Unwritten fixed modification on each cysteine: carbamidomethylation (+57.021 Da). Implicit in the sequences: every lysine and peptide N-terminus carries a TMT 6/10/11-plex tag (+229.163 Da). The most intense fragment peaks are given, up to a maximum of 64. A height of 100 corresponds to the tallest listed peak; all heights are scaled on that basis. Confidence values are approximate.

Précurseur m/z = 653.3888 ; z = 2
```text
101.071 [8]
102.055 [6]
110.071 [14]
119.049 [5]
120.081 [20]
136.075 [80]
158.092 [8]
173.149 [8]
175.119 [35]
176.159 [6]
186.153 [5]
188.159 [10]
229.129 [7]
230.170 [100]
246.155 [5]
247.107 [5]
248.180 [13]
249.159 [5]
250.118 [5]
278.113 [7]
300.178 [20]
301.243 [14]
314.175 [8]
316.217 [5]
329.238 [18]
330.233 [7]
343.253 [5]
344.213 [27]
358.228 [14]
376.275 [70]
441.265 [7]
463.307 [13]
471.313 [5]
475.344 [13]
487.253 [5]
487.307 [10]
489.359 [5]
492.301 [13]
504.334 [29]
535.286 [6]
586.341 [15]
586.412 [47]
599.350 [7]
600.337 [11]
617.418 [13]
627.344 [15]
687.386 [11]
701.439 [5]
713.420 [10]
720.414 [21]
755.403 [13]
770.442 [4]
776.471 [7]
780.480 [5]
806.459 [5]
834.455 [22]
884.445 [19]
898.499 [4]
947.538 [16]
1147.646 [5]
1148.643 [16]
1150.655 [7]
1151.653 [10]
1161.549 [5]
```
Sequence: QLDTFLIAR
Reliability: 0.99
Modifications: only the fixed ones; Molecular formula: C57[13C]4H101N14[15N]O16; Theoretical neutral mass: 1304.7655 Da; Precursor mass error: -1.9 ppm; Explained intensity: 30%; Bonds covered: 8 of 8; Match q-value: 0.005; Protein match: Nesprin-2 (Syne2, Q6ZWQ0); Position in protein: 3028-3036; Species: Mus musculus; Neutral mass: 1304.763 Da; Order not shown by the fragments: none
Fragment matches: {"230.170": "intact tag", "175.119": "y(1)", "834.455": "b(5)", "120.081": "F immonium", "947.538": "b(6)", "586.341": "b(3)", "358.228": "b(1)", "687.386": "b(4)", "101.071": "Q immonium", "158.092": "y(1)-NH3", "229.129": "y(2)-NH3", "330.233": "a(1)", "806.459": "a(5)", "246.155": "y(2)", "471.313": "b(2)"}

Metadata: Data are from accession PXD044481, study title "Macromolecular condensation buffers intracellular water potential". The sample was prepared from Mus musculus. Conditions of this sample: material: primary lung fibroblasts; tmt channels: control, hypoosmotic, hyperosmotic, low temperature, high temperature (duplicates) mixed in one run. The digesting enzyme was trypsin. Precursors were fragmented using HCD; instrument: Q Exactive.